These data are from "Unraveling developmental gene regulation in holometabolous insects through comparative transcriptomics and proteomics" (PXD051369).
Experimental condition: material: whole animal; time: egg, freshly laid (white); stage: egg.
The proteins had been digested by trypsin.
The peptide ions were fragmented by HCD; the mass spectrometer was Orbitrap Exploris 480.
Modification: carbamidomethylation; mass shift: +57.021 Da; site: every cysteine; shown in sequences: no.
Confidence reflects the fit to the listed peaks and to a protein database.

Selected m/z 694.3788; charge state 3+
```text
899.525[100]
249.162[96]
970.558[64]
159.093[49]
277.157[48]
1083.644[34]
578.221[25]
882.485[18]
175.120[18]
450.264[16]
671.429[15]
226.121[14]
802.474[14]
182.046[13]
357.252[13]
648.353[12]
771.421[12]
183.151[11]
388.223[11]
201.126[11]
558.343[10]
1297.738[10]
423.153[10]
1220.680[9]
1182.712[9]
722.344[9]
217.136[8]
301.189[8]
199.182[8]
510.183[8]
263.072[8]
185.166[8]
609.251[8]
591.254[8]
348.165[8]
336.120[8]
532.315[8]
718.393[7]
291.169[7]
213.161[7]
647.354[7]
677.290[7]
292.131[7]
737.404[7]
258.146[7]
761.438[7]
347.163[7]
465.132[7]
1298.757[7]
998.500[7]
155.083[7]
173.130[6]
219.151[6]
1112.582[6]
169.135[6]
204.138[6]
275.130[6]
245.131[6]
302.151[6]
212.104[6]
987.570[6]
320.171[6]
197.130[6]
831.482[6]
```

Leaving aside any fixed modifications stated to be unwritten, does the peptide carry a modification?
No, none to report.

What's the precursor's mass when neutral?
Result 2080.115 Da; calc: (m/z − 1.00728) × 3.

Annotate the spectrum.
204.138 = y_2 +GK | 301.189 = y_3 +P | 558.343 = y_5 +TR | 671.429 = y_6 +L | 802.474 = y_7 +M | 899.525 = y_8 +P | 450.264 = y_8^2 | 970.558 = y_9 +A | 1083.644 = y_10 +I | 1182.712 = y_11 +V | 1297.738 = y_12 +D | 277.157 = b_2 +YL | 998.500 = b_9 | 882.485 = y_8-NH3 | 249.162 = a_2 | 155.083 = internal PG | 173.130 = internal LS-CO | 185.166 = internal VI-CO | 201.126 = internal LS | 213.161 = internal VI | 336.120 = internal GYD | 423.153 = internal SGYD

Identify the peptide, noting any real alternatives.
YLLSSGYDVIAPMLTRPGK (very high)

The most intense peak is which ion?
m/z 899.525: y_8, the last 8 residues (PMLTRPGK), charge 1+.